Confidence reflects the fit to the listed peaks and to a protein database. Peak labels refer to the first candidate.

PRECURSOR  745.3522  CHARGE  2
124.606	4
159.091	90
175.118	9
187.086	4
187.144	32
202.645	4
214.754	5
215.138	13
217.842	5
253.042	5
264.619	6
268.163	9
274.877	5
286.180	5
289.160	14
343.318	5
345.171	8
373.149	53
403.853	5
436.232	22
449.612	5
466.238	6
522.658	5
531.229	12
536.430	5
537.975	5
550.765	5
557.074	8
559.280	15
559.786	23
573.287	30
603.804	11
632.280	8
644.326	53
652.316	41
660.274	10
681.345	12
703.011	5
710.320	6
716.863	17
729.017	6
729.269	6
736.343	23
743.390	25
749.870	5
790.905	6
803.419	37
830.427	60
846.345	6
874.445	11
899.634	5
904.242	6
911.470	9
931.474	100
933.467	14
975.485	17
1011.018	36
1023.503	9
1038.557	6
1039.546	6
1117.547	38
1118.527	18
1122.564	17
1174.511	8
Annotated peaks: 175.12 is y1 +R, 289.16 is y2 +N, 436.23 is y3 +F, 573.29 is y4 +H, 644.33 is y5 +A, 743.39 is y6 +V, 830.43 is y7 +S, 931.47 is y8 +T, 466.24 is y8^2, 1117.55 is y9 +W, 559.28 is y9^2, 652.32 is y10^2 +W, 373.15 is b3 +ADW, 660.27 is b5 +WT, 550.77 is y9-17^2, 632.28 is a5, 736.34 is precursor-18^2, 159.09 is imm(W)
Match: ADWWTSVAHFNR
ID confidence: 0.99
Also possible: none
Modified residues: none | Chemical formula: C69H92N20O18 | Monoisotopic mass: 1488.6898 Da | Explained intensity: 57% | Backbone bonds with an ion: 10 of 11 | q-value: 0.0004 | From protein: Pre-mRNA-splicing factor spp42 (spp42, O14187) | Position in protein: 770-781 | Species: Schizosaccharomyces pombe | Order not fixed by the main ion series: A1-D2

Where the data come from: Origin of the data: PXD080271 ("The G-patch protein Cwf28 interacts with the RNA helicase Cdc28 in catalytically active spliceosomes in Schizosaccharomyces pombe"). Species sampled: Schizosaccharomyces pombe. Sample details: strain: h- cwf28-TAP::KanMX4; genotype: Cwf28 C-terminally TAP-tagged; material: tandem affinity purification eluate from cells; treatment: bait: Cwf28-TAP; medium: YE + 5S, 32 °C; extract: tandem affinity purification, tryptic digest. Digestion of the proteins employed trypsin. Instrument = LTQ Orbitrap Elite; fragmentation = HCD.